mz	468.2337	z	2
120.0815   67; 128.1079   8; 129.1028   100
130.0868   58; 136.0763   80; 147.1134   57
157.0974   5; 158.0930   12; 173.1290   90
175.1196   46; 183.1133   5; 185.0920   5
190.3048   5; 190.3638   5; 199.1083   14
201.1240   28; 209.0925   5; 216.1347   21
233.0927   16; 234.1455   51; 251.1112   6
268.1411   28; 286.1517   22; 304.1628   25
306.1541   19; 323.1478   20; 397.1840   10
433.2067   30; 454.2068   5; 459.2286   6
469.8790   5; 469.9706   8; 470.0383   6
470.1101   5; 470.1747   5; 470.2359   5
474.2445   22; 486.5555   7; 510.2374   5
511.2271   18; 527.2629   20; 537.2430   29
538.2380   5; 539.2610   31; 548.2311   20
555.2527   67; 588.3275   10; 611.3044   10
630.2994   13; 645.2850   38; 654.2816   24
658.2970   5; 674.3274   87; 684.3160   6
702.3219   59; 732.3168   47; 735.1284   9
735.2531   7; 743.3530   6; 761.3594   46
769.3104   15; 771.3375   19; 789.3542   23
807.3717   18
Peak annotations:
m/z 120.0815: immonium F
m/z 129.1028: y1-H2O
m/z 130.0868: y1-NH3
m/z 147.1134: y1
m/z 216.1347: y2-H2O
m/z 234.1455: y2
m/z 251.1112: b2-NH3
m/z 268.1411: b2
m/z 397.1840: b3
m/z 454.2068: b4
m/z 459.2286: p-H2O²⁺
m/z 537.2430: b5-H2O
m/z 555.2527: b5
m/z 674.3274: a6
m/z 684.3160: b6-H2O
m/z 702.3219: b6
m/z 761.3594: a7
m/z 771.3375: b7-H2O
m/z 789.3542: b7
What it could be:
1. (pyro)-QREGTFSK [99%]
Modified residues: cyclisation to pyroglutamate on the N-terminus
Formula: C40H62N12O14
From protein: Telomere-associated protein RIF1 (RIF1, Q5UIP0)
Species: Homo sapiens
Measured neutral mass: 934.453 Da
Probable second peptide in the scan: SLSPDEER/2 at m/z 466.72, with y1 175.1196, b2 201.1240, y2 304.1628, y3 433.2067, y4 548.2311, y5 645.2850, y6 732.3168

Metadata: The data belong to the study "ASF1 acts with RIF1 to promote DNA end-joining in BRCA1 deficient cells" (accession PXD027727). organism=Homo sapiens. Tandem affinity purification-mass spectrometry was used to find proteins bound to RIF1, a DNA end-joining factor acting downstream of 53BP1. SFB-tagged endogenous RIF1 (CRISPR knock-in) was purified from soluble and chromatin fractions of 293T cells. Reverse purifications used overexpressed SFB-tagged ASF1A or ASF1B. Sample details: strain: HEK293T; material: cells; genotype: SFB tag knock-in at endogenous RIF1 N-terminus; treatment: bait: SFB-RIF1; extract: chromatin fraction, tandem affinity purification. The digesting enzyme was trypsin. Instrument: Q Exactive HF, HCD.